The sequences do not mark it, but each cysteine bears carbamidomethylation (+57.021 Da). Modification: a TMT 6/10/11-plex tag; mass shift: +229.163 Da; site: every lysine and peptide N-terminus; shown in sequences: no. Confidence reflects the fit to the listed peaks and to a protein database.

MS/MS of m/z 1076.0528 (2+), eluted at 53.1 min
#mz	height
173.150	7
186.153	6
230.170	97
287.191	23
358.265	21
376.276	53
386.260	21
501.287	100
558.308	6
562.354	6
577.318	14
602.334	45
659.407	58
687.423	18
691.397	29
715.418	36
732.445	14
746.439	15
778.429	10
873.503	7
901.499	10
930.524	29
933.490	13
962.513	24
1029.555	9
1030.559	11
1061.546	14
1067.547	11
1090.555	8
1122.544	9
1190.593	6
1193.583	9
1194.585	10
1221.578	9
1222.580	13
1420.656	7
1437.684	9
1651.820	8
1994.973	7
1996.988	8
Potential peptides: {"GVDTLW[Dioxidation]QCPSSPWK": "probable, 90%"}
PTMs: dioxidation on W6 | Chemical formula: C91[13C]8H149N21[15N]2O28S | Theoretical neutral mass: 2150.0872 Da | Mass error: +1.8 ppm | Bond coverage: 12 of 13 | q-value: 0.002 | Taxon: Rattus norvegicus | Observed mass: 2150.091 Da | Stretches of unproven order: P9-S10
Ion assignments: 376.28 y1+, 562.35 y2+, 659.41 y3+, 746.44 y4+, 930.52 y6+, 1090.56 y7+, 287.19 b1+, 386.26 b2+, 501.29 b3+, 602.33 b4+, 715.42 b5+, 933.49 b6+, 1061.55 b7+, 1221.58 b8+, 358.27 a2+, 687.42 a5+, 1193.58 a8+, 1067.55 precursor-NH3++, 230.17 whole tag, 1194.59 a8+ 13C, 1222.58 b8+ 13C

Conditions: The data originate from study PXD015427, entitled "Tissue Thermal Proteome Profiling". organism=Rattus norvegicus. Digestion: trypsin. Data were collected with HCD fragmentation on Q Exactive.